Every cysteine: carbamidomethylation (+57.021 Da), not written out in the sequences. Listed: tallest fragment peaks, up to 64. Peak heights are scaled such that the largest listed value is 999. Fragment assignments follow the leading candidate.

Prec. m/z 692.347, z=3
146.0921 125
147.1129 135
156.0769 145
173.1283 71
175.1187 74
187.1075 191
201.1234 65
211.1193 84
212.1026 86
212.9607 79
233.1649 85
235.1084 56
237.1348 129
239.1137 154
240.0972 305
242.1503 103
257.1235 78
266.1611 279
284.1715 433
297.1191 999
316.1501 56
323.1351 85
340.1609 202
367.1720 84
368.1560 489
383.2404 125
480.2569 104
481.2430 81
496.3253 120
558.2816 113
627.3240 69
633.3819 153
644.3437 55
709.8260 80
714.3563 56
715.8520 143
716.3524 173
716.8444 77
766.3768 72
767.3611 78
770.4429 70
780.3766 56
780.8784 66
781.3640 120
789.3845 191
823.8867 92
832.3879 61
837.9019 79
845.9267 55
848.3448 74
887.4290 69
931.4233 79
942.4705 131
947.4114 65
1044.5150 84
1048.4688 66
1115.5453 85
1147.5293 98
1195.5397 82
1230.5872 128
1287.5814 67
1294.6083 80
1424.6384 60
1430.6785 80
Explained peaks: 147.11 -> y1; 173.13 -> int(SL-CO); 201.12 -> int(SL); 235.11 -> int(FS); 237.13 -> int(VH); 239.11 -> b2-H2O; 240.10 -> b2-NH3; 242.15 -> int(GAL); 257.12 -> b2; 266.16 -> y2-H2O; 284.17 -> y2; 297.12 -> b3-NH3; 316.15 -> int(SLD); 367.17 -> b4-H2O; 368.16 -> b4-NH3; 383.24 -> y3; 480.26 -> b5-H2O; 481.24 -> b5-NH3; 496.33 -> y4; 558.28 -> y9^2; 627.32 -> b6-H2O; 633.38 -> y5; 714.36 -> b7-H2O; 715.85 -> y12^2; 716.35 -> y12^2 13C; 770.44 -> y6; 780.38 -> y13-H2O^2; 780.88 -> y13-NH3^2; 789.38 -> y13^2; 845.93 -> y14^2; 887.43 -> b16-H2O^2; 942.47 -> b9-H2O; 1044.52 -> y8; 1115.55 -> y9; 1230.59 -> y10; 1287.58 -> b12-H2O; 1424.64 -> b13-H2O
Best candidate: QQGALFSLDACNHHLVHK
Confidence: high, 99%
Alternative assignments: none
Chemical formula: C90H139N29O26S
Theoretical neutral mass: 2074.0167 Da
Explained intensity: 69%
Backbone bonds with an ion: 13 of 17
Protein match: Uncharacterized protein (DPMN_089093, A0A9D4KVR5)
Protein positions: 86-103
Neutral mass: 2074.019 Da
Stretches of unproven order: G3-A4, S7-L8, C11-N12

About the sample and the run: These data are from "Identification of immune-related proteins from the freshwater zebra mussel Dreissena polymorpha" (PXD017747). This one is from Dreissena polymorpha. The digest was prepared with trypsin. The instrument in this experiment was Q Exactive HF.